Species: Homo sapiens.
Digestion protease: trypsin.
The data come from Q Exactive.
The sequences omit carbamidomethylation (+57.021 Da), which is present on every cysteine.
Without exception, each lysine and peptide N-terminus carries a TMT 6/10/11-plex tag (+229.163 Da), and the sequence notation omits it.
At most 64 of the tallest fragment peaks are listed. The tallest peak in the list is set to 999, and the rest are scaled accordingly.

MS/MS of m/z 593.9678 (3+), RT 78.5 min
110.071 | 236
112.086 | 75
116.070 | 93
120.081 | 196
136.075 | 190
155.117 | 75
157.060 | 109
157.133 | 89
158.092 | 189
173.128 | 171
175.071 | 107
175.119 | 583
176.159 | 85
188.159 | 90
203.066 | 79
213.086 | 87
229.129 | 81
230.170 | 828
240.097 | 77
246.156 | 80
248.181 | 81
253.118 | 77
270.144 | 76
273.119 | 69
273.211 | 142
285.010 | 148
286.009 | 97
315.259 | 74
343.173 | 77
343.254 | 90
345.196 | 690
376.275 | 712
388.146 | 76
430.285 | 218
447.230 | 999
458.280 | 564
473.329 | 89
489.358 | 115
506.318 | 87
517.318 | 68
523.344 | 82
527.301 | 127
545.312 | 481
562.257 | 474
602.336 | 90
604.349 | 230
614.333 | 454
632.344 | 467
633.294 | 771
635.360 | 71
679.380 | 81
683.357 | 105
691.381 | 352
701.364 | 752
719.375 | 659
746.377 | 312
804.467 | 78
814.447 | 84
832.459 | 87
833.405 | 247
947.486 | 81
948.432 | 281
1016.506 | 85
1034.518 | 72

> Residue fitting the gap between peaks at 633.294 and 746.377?
gap=113.083; residue=leucine or isoleucine (L/I); residue mass=113.084

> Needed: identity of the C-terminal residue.
That is arginine (R).

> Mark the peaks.
447.230 → y4
230.170 → cleaved tag
633.294 → y6
701.364 → b5-H2O
345.196 → b1
719.375 → b5
175.119 → y1
458.280 → b2
545.312 → b3
562.257 → y5
632.344 → b4
614.333 → b4-H2O
691.381 → a5
746.377 → y7
948.432 → y9
833.405 → y8
604.349 → a4
430.285 → a2
158.092 → y1-NH3
527.301 → b3-H2O
157.060 → int(SS-H2O)
175.071 → int(SS)
832.459 → b6
1016.506 → b8-H2O
814.447 → b6-H2O
947.486 → b7
229.129 → y2-NH3
246.156 → y2
203.066 → int(N(+0.98)S)
804.467 → a6
343.173 → y3-NH3
388.146 → int(ADSN)
112.086 → imm. R-NH3
1034.518 → b8
273.119 → y5-NH3++
517.318 → a3

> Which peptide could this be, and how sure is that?
DISSSLN(+0.98)SLADSNAR (99%)

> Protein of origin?
Metastasis-associated protein MTA2 (MTA2, O94776), residues 50 to 64.

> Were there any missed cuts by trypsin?
Count: 0.

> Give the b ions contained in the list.
b1, b2, b3, b4, b5, b6, b7 and b8.

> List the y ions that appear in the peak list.
y1, y2, y4, y5, y6, y7, y8 and y9.